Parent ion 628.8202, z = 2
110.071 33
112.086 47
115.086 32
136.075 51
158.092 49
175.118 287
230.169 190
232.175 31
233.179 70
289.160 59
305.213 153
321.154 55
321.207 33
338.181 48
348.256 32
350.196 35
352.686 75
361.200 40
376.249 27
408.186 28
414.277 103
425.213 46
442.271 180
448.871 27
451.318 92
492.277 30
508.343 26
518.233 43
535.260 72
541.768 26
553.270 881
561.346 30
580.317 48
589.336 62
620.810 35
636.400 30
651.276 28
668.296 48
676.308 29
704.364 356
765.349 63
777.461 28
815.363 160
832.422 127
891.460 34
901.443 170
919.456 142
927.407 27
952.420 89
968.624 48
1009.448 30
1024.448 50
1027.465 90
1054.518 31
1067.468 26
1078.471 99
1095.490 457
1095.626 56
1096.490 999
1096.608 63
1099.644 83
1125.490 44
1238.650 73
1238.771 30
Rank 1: [TMTpro]-HFDQSYR
ID confidence: 0.99
PTMs: a TMTpro tag on the N-terminus | Molecular formula: C50[13C]7H82N14[15N]2O16 | Calculated monoisotopic mass: 1255.6270 Da | Error: -0.9 ppm | Share of listed intensity explained: 49% | Cleavages seen: 6 of 6 | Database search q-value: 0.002 | Protein match: Myomesin 2 (Myom2, Q14BI5) | Position in protein: 15-21 | Species: Mus musculus | Neutral mass: 1255.626 Da | Residues whose order the peaks leave open: none
Assigned peaks: y1 175.118 | y2 338.181 | y3 425.213 | y4 553.270 | y5 668.296 | y6 815.363 | y6^2+ 408.186 | b1 442.271 | b2 589.336 | b3 704.364 | b4 832.422 | b5 919.456 | b6^2+ 541.768 | y1-NH3 158.092 | y2-NH3 321.154 | y4-H2O 535.260 | y5-NH3 651.276 | b5-H2O 901.443 | a1 414.277 | a2 561.346 | a5 891.460 | H immonium 110.071 | R-NH3 immonium 112.086 | Y immonium 136.075 | whole tag 305.213

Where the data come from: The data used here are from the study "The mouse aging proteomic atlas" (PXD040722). The sample is from Mus musculus. Conditions of this sample: strain: C57BL/6J; genotype: wild type; mixed in run: ages 6, 15, 24 and 30 months. Protease: trypsin. The spectra were recorded on Orbitrap Fusion Lumos.